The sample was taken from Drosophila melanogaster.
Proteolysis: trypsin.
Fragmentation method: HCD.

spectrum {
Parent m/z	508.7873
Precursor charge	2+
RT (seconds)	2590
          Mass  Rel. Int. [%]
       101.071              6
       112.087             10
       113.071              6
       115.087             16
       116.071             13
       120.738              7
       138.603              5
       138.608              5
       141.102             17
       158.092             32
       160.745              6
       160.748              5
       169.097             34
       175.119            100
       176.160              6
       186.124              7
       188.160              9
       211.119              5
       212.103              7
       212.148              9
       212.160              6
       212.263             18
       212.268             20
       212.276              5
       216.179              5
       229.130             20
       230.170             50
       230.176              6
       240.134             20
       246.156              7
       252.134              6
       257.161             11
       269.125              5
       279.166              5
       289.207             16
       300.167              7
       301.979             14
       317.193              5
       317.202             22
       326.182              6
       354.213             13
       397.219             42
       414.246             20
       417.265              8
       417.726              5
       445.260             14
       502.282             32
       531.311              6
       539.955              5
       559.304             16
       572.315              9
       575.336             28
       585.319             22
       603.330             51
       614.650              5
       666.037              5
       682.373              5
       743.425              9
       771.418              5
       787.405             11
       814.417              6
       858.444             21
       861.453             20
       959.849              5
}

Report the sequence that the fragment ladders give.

Neutral mass 1015.560 Da (precursor m/z 508.7873, 2+).

y ladder, read from the C-terminal end, beginning with water plus a proton (19.018):
y1 175.119: +156.101 = R
y2 246.156: +71.037 = A
y3 317.193: +71.037 = A
y4 414.246: +97.053 = P
y6 572.315: +158.069 = a gap that may be A + S, or G + T (this step gives no order)
Last y ion to MH+: 444.25 = a gap that may be N + T, or Q + S, after taking off the terminal +229.16 (this step gives no order)

Reading from the N-terminal end, the b series starts at a proton (1.007):
b1 317.202: +316.195 = S with the terminal +229.16
b2 445.260: +128.058 = Q
b3 502.282: +57.022 = G
b4 603.330: +101.048 = T
b6 771.418: +168.088 = a gap that may be A + P (this step gives no order)
The gap from the last b ion to the whole peptide (MH+, less water) is 227.14, which corresponds to a gap that may be A + R, or L/I + N, or Q + V (this step gives no order)

Match: (tmt)-SQGTPAAR, calculated mass 1015.561 Da.

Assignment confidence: confident
What each peak is: y1 175.119; y2 246.156; y3 317.193; y4 414.246; y6 572.315; b1 317.202; b2 445.260; b3 502.282; b4 603.330; b6 771.418; y1-NH3 158.092; y2-NH3 229.130; y3-NH3 300.167; y4-NH3 397.219; b4-H2O 585.319; b5-H2O 682.373; a1 289.207; a2 417.265; a4 575.336; a6 743.425; internal PA-CO 141.102; internal PA 169.097; internal PAA 240.134; Imm-Q 101.071; Imm-R-NH3 112.087; intact tag 230.170